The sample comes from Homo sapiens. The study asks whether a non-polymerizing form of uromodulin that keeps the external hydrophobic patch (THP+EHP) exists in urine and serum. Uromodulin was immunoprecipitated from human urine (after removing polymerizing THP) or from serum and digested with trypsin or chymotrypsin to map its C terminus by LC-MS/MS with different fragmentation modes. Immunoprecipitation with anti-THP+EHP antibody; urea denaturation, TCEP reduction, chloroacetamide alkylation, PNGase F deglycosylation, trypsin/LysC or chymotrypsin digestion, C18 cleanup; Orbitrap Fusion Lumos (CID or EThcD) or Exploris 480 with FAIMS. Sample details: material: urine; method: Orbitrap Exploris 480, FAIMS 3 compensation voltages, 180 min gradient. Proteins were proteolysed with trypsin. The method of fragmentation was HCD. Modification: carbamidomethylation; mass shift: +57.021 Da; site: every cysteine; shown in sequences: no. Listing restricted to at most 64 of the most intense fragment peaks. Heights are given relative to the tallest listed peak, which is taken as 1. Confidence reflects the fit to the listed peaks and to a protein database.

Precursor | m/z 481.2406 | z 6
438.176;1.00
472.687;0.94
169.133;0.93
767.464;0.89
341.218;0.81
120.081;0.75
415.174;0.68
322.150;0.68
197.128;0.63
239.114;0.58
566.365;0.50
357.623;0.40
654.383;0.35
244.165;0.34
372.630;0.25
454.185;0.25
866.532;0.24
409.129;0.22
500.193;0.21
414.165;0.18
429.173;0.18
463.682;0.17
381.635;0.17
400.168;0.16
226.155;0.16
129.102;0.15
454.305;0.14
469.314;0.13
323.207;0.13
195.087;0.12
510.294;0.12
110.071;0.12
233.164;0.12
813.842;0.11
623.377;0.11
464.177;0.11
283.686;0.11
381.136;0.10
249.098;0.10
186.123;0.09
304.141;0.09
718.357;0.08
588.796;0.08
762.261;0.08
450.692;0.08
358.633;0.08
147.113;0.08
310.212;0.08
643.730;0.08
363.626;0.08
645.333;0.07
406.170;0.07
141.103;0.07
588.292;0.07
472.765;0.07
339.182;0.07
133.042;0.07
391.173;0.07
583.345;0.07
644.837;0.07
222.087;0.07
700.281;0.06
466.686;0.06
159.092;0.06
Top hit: THTCPPCPAPELLGGPSVFLFPPKPK with a calcium ion in place of two protons (+37.947 Da); the site is not settled (toss-up, 40%)
Fragment matches: 147.113 y1, 244.165 y2, 469.314 y4, 566.365 y5, 283.686 y5(2+), 239.114 b2, 500.193 b4, 643.730 b11(2+), 700.281 b12(2+), 813.842 b15(2+), 129.102 y1-H2O, 226.155 y2-H2O, 322.150 b3-H2O, 323.207 int(PPK), 341.218 int(LLGG), 110.071 immonium H, 120.081 immonium F, 133.042 immonium C(cam)